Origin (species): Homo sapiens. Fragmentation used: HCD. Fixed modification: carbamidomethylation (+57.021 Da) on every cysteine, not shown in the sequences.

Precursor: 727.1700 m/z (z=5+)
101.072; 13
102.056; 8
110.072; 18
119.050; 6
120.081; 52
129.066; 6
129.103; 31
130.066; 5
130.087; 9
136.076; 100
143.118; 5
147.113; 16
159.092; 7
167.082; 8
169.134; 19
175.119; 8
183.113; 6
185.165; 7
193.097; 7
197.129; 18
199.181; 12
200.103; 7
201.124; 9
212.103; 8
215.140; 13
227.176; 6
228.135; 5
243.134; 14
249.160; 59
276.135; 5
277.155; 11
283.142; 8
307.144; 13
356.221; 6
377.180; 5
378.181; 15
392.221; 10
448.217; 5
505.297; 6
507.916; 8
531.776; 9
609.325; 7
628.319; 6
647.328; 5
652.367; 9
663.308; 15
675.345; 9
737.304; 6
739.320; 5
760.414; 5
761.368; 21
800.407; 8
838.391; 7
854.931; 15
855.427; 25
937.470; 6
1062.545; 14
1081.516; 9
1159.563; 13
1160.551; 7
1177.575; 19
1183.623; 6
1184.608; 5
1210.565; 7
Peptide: AGFTAQVIILN[+0.9840]HPGQISAGYAPVLDCHTAHIACK - 0.50 / AGFTAQVIILNHPGQ[+0.9840]ISAGYAPVLDCHTAHIACK - 0.25 / AGFTAQVIILNHPGQISAGYAPVLDCHTAHIACK via the M+1 peak - 0.10
Protein's organism: Homo sapiens
Precursor neutral mass: 3630.814 Da
Peak identities (top candidate): y1+ (147.11); y2+ (307.14); y3+ (378.18); y5+ (628.32); y7+ (800.41); y8+ (937.47); y11++ (663.31); y13++ (761.37); y13+++ (507.92); b2+ (129.07); b3+ (276.14); b4+ (377.18); b5+ (448.22); b7+ (675.35); y1-H2O+ (129.10); y1-NH3+ (130.09); a2+ (101.07); int(PV-CO) (169.13); int(IS-H2O) (183.11); int(PV) (197.13); int(II-CO) (199.18); int(AQ) (200.10); int(IS) (201.12); int(II) (227.18); int(QV) (228.14); int(PGQ) (283.14); H immonium (110.07); F immonium (120.08); Y immonium (136.08)